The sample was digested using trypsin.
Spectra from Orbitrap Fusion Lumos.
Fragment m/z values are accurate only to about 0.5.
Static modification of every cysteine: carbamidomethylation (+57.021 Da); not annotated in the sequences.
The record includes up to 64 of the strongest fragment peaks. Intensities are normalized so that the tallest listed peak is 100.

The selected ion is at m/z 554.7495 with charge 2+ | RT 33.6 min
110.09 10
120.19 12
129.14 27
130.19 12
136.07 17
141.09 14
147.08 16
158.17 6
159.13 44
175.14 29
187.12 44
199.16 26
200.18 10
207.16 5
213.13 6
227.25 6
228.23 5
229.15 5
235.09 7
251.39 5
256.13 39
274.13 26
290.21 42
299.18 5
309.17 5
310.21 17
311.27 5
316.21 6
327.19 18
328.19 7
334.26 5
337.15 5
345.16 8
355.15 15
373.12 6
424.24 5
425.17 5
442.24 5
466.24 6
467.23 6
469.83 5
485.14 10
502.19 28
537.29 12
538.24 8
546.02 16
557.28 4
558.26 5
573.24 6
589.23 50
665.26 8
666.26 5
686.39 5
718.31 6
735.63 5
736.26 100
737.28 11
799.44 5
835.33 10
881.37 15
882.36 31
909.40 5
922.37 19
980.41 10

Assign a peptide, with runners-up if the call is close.
GESVFSPDDR - high, 99%

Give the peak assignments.
imm F (120.19) | y1-17 (158.17) | a2 (159.13) | y1 (175.14) | b2 (187.12) | b3-18 (256.13) | b3 (274.13) | y2 (290.21) | a4 (345.16) | b4-18 (355.15) | b4 (373.12) | y4-17 (485.14) | y4 (502.19) | prec-18^2 (546.02) | y5 (589.23) | b7-18 (686.39) | y6-18 (718.31) | y6 (736.26) | y6 isotope (737.28) | y7 (835.33) | y8 (922.37)

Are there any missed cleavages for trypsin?
None present.